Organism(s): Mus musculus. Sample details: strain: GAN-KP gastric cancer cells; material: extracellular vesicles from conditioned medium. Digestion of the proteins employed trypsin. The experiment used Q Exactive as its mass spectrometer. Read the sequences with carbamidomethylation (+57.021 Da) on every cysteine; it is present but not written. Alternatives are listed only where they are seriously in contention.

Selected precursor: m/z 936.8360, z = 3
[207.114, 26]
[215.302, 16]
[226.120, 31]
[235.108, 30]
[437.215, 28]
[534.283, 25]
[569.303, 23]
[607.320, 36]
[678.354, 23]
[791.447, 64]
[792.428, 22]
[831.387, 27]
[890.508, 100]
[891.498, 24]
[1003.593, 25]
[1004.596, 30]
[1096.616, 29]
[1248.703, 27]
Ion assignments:
| m/z | ion |
|---|---|
| 437.22 | y3 |
| 607.32 | y5 |
| 678.35 | y6 |
| 791.45 | y7 |
| 890.51 | y8 |
| 1003.59 | y9 |
| 1248.70 | y12 |
| 235.11 | b2 |
| 831.39 | b7 |
| 207.11 | a2 |
| 226.12 | internal PQ |
| 1004.60 | y9 iso1 |
Rank 1: AYEPQELTPFVTAISSALVIAAVFDR 90%
PTMs: none | Chemical formula: C130H202N30O39 | Precursor mass error: +4.1 ppm | Share of listed intensity explained: 76% | Cleavages seen: 9 of 25 | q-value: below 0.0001 | Neutral mass: 2807.486 Da